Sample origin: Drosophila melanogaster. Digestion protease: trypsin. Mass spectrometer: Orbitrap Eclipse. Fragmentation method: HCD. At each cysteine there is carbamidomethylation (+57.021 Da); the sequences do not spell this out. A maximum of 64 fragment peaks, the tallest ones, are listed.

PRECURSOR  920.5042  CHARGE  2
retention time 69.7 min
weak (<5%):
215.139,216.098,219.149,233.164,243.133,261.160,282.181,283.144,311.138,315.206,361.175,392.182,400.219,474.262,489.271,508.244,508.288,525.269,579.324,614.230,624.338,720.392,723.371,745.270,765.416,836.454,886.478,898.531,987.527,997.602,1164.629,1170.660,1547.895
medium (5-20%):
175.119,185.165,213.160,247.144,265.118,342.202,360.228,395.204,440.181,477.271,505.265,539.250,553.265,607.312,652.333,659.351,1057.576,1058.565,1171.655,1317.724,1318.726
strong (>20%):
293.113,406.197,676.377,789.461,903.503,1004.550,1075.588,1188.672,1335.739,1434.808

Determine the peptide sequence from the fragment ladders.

The precursor appears at m/z 920.5042 with charge 2+; its neutral mass is 1838.994 Da.

The y series is read from the C-terminus and starts from water plus a proton (19.018):
y1 175.119: +156.101 = R
y3 395.204: +220.085 = perhaps G + Y (order unknown)
y4 508.288: +113.084 = L/I
y5 579.324: +71.036 = A
y6 676.377: +97.053 = P
y7 789.461: +113.084 = L/I
y8 903.503: +114.042 = N
y9 1004.550: +101.047 = T
y10 1075.588: +71.038 = A
y11 1188.672: +113.084 = L/I
y12 1335.739: +147.067 = F
y13 1434.808: +99.069 = V
y14 1547.895: +113.087 = L/I
The gap from the last y ion to the whole peptide (MH+) is 292.11, which corresponds to perhaps E + Y (order unknown)

b series read N-terminus first; origin at a proton (1.007):
b2 293.113: +292.106 = perhaps E + Y (order unknown)
b3 406.197: +113.084 = L/I
b4 505.265: +99.068 = V
b5 652.333: +147.068 = F
b6 765.416: +113.083 = L/I
b7 836.454: +71.038 = A
b? 1164.629: +328.175 = a gap that this step does not resolve

Reading, N- to C-terminus: {292.106}LVFLATNLPAL{220.085}R (unresolved stretches are given as masses). Any L could be I.

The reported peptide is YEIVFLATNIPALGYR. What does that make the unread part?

The gap of 292.106 is YE, calculated 292.106.
The gap of 220.085 is GY, calculated 220.085.
The whole peptide comes to 1838.993 Da, against 1838.994 measured.

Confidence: high, 99%
Annotated peaks: 175.119: y1, 185.165: int. IV-CO, 213.160: int. IV, 215.139: int. EI-CO, 216.098: int. TN, 219.149: int. VF-CO, 233.164: int. FL-CO, 243.133: int. EI, 247.144: int. VF, 261.160: int. FL, 265.118: a2, 282.181: int. IPA, 293.113: b2, 342.202: int. EIV, 360.228: int. IVF, 395.204: y3, 400.219: int. LATN, 406.197: b3, 477.271: a4, 489.271: int. EIVF, 505.265: b4, 508.288: y4, 579.324: y5, 624.338: a5, 652.333: b5, 659.351: y6-NH3, 676.377: y6, 765.416: b6, 789.461: y7, 836.454: b7, 886.478: y8-NH3, 903.503: y8, 987.527: y9-NH3, 1004.550: y9, 1057.576: y10-H2O, 1058.565: y10-NH3, 1075.588: y10, 1164.629: b10, 1170.660: y11-H2O, 1171.655: y11-NH3, 1188.672: y11, 1317.724: y12-H2O, 1318.726: y12-H2O M+1, 1335.739: y12, 1434.808: y13, 1547.895: y14